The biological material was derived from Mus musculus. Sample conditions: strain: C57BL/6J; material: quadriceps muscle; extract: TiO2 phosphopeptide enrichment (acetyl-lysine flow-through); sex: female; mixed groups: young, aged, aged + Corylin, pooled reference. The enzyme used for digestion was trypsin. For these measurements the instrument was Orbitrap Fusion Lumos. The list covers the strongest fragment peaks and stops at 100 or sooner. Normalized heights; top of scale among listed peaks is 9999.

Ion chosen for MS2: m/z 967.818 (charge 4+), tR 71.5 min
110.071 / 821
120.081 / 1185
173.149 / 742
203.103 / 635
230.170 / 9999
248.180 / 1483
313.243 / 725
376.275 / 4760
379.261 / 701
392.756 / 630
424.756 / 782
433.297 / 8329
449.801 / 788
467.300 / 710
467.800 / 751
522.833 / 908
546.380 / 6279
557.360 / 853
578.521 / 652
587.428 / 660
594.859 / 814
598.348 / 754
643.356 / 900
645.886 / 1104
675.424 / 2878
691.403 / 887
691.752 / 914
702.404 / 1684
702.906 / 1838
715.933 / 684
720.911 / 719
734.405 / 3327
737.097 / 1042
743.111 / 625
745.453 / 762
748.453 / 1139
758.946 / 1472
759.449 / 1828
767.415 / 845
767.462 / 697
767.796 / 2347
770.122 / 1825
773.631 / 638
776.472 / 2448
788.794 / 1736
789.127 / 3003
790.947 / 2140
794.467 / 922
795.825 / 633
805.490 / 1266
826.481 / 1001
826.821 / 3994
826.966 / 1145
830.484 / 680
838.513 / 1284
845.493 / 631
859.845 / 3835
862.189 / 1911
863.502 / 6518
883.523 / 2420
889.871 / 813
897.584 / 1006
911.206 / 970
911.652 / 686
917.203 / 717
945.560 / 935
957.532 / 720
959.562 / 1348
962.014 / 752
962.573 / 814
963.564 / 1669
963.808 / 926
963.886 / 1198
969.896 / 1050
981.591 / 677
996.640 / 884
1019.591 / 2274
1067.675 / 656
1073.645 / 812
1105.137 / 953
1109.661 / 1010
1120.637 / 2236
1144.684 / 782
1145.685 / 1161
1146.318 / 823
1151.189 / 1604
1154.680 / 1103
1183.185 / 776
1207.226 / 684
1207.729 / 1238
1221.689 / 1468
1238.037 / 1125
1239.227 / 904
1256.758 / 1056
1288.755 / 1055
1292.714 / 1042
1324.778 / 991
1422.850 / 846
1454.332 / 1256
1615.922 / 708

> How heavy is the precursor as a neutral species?
By the relation M = (m/z − 1.00728) × 4, M is 3867.243 Da.

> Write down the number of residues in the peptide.
30 residues in total.

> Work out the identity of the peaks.
120.081 [immonium F], 203.103 [int(TT)], 230.170 [whole tag], 376.275 [y1+], 424.756 [b3++], 433.297 [y2+], 546.380 [y3+], 557.360 [int(AAGK[TMT6plex])], 587.428 [b1+], 598.348 [b6++], 675.424 [y4+], 734.405 [b9++], 759.449 [y5-NH3+], 776.472 [y5+], 788.794 [b17+++], 789.127 [b17+++ isotope], 790.947 [b10++], 845.493 [y6-H2O+], 863.502 [y6+], 962.573 [y7+], 963.564 [prec-NH3++++], 963.808 [prec-NH3++++ isotope], 969.896 [y26+++], 1019.591 [y8+], 1073.645 [y18++], 1120.637 [y9+], 1144.684 [y20++], 1221.689 [y10+], 1239.227 [b18++], 1288.755 [b19++], 1292.714 [y11+], 1454.332 [y26++]

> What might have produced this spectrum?
[TMT6plex]-K[TMT6plex]NM[Oxidation]LFSGTNIAAGK[TMT6plex]AVGIVATTGVSTEIGK[TMT6plex] (0.99)

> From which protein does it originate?
Sarcoplasmic/endoplasmic reticulum calcium ATPase 1 (Atp2a1, Q8R429), residues 205 to 234.

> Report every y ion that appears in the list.
y1, y2, y3, y4, y5, y6, y7, y8, y9, y10, y11, y18, y20 and y26.